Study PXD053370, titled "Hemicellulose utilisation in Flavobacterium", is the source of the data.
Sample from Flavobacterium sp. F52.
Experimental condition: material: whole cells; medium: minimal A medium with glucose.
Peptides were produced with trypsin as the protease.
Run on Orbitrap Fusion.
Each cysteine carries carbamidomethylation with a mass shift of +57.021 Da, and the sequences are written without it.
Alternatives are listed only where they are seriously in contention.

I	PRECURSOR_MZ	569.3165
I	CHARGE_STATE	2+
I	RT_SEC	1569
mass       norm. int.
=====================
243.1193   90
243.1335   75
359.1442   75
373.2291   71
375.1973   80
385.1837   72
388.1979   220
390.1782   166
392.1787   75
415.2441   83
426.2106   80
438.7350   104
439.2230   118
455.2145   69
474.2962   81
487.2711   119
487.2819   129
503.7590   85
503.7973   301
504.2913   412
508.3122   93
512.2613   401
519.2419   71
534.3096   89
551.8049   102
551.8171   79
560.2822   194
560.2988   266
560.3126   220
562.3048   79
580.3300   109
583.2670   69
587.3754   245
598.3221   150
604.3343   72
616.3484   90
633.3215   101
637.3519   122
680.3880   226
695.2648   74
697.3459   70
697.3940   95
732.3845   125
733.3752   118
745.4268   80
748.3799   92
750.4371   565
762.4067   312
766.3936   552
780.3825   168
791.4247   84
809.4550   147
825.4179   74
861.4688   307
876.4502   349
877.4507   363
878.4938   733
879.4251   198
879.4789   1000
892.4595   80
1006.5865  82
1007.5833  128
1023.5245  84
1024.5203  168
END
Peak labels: y4 (474.30), y5 (587.38), y6 (750.44), y7 (878.49), y8 (1006.59), y8²⁺ (503.80), b3 (388.20), b7 (892.46), y7-NH3 (861.47), b2-NH3 (243.12), precursor-H2O²⁺ (560.31), int(YLD) (392.18)
Putative peptide: MKQYLDLVK (prob. 99%)
Modifications: none
Formula: C52H88N12O14S
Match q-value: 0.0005
Stretches of unproven order: D6-L7, V8-K9